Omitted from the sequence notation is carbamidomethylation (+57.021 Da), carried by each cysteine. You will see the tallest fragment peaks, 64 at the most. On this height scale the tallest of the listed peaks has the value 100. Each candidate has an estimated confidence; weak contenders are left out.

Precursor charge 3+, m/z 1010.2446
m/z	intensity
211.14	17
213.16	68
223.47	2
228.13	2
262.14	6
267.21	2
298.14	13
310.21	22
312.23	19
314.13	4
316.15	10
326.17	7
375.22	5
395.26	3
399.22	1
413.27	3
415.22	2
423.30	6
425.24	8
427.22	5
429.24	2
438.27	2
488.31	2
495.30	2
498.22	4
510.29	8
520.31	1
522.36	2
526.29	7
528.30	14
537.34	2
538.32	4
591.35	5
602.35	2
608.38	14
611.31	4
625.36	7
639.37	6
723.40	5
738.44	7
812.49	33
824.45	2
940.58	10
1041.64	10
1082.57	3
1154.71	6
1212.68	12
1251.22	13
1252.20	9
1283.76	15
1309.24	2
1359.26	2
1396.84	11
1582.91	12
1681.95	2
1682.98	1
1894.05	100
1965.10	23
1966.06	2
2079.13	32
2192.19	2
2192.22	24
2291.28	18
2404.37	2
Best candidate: IVVTDPIVLNAPDVGEIEITKPINLIDK
Chance of being right: 99%
Modifications: none
Elemental formula: C138H234N32O43
Monoisotopic mass: 3027.7108 Da
Explained intensity: 88%
Bond coverage: 21 of 27
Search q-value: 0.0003
Order not shown by the fragments: I1-V2, P12-V14, G15-E16, P22-I23, D27-K28
Annotation: 211.14 (int. PI); 213.16 (b(2)); 228.13 (int. LN); 262.14 (y(2)); 298.14 (int. VTD-H2O); 310.21 (int. PIV); 312.23 (b(3)); 314.13 (int. TDP); 316.15 (int. VTD); 326.17 (int. DPI); 375.22 (y(3)); 395.26 (b(4)-H2O); 399.22 (int. VGEI); 413.27 (b(4)); 415.22 (int. VVTD); 423.30 (int. PIVL); 425.24 (int. DPIV); 427.22 (int. TDPI); 438.27 (int. PINL); 488.31 (y(4)); 498.22 (int. PDVGE); 510.29 (b(5)-H2O); 528.30 (b(5)); 537.34 (int. PIVLN); 602.35 (y(5)); 608.38 (int. PIVLNA); 625.36 (b(6)); 738.44 (b(7)); 812.49 (y(7)); 940.58 (y(8)); 1041.64 (y(9)); 1154.71 (y(10)); 1251.22 (y(23)++); 1283.76 (y(11)); 1359.26 (y(25)++); 1396.84 (y(12)); 1582.91 (y(14)); 1894.05 (y(17)); 1965.10 (y(18)); 2079.13 (y(19)); 2192.22 (y(20)); 2291.28 (y(21)); 2404.37 (y(22))

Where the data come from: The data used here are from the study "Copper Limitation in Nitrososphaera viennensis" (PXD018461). The sample comes from Nitrososphaera viennensis EN76. The study examines how the soil ammonia-oxidizing archaeon Nitrososphaera viennensis responds to copper limitation induced by the chelator TETA. Transcriptomics compared copper-limited and copper-replete cultures. Proteomics covered only two copper-limited cultures harvested on day 13, with no control proteomes. Conditions of this sample: strain: EN76; material: cells; treatment: copper limitation (TETA chelator); time: 13 days; extract: TRIzol protein extract. Proteins were proteolysed with trypsin. MS instrument: Q Exactive Plus. These are deconvoluted peaks, so an ion of higher charge, the precursor included, can appear at its 1+ m/z.